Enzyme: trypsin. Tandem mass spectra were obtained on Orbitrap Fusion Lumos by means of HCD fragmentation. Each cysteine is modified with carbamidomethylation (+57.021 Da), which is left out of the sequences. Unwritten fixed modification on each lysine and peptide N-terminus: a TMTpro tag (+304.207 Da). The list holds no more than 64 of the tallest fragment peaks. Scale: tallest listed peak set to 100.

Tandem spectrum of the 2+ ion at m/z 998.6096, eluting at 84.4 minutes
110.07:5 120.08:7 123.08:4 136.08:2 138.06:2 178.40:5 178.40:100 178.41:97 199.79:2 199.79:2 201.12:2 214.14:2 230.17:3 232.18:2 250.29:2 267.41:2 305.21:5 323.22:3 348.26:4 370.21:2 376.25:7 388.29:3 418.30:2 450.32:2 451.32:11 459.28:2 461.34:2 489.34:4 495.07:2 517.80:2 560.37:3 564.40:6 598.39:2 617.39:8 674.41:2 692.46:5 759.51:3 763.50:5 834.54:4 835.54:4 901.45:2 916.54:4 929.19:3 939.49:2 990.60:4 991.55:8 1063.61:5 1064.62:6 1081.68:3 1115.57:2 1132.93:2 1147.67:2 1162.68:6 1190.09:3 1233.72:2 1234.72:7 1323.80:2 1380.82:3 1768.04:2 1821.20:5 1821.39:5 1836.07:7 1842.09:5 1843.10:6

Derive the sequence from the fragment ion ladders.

Converting the precursor at m/z 998.6096 (2+) to neutral mass gives 1995.205 Da.

Here is the y series, read from the C-terminus and starting from water plus a proton (19.018):
y1 451.32: +432.30 = K(+304.21)
y2 564.40: +113.08 = L/I
y3 692.46: +128.06 = Q
y4 763.50: +71.04 = A
y5 834.54: +71.04 = A
Going from the last y ion to the whole peptide (MH+): 1161.67 = an unresolved gap

Take a proton (1.007) as the start and read the b series from the N-terminus:
b1 376.25: +375.24 = A with the terminal +304.21
b2 489.34: +113.09 = L/I
b3 617.39: +128.05 = Q
b4 674.41: +57.02 = G
b6 916.54: +242.13 = perhaps E + L/I (order unknown)
b7 1063.61: +147.07 = F
b8 1162.68: +99.07 = V
b9 1233.72: +71.04 = A

These singly charged ions give only part of the sequence: ALQG[gap 242.13]FVAAQLK. I and L are not distinguished.

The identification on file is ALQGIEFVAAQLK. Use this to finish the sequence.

Gap 242.13 -> IE (242.127)
Peptide mass: 1995.201 Da (calculated).

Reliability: confident
Peaks accounted for: y1 = 451.32, y2 = 564.40, y3 = 692.46, y4 = 763.50, y5 = 834.54, b1 = 376.25, b2 = 489.34, b3 = 617.39, b4 = 674.41, b6 = 916.54, b7 = 1063.61, b8 = 1162.68, b9 = 1233.72, a1 = 348.26, a2 = 461.34, immonium F = 120.08, whole tag = 305.21, y5 M+1 = 835.54, b7 M+1 = 1064.62